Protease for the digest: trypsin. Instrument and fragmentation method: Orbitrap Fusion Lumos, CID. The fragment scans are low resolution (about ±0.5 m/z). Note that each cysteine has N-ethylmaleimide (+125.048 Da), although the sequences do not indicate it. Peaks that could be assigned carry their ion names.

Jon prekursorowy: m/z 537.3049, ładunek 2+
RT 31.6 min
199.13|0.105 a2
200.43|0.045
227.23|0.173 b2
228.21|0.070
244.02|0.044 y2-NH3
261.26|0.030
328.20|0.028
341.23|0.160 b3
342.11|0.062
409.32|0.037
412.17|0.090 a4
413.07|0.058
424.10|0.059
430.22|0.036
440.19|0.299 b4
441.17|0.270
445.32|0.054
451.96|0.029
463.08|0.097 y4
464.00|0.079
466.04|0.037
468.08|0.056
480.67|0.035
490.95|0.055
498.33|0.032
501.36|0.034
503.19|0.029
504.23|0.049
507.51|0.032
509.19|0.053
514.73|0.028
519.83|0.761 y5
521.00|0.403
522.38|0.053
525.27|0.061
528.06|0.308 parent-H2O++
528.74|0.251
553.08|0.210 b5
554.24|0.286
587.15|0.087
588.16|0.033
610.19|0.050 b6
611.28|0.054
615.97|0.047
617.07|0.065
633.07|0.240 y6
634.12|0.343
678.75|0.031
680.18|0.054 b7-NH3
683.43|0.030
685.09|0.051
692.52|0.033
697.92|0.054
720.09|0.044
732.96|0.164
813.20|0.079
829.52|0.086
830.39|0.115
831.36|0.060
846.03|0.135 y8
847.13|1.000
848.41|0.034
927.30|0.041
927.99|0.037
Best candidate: ILNVLGSDNK isolated at M+1
How sure: 90%
Modified residues: none | Elemental formula: C46H81N13O16 | Theoretical neutral mass: 1071.5924 Da | Explained intensity: 36% | Order not fixed by the main ion series: S7-K10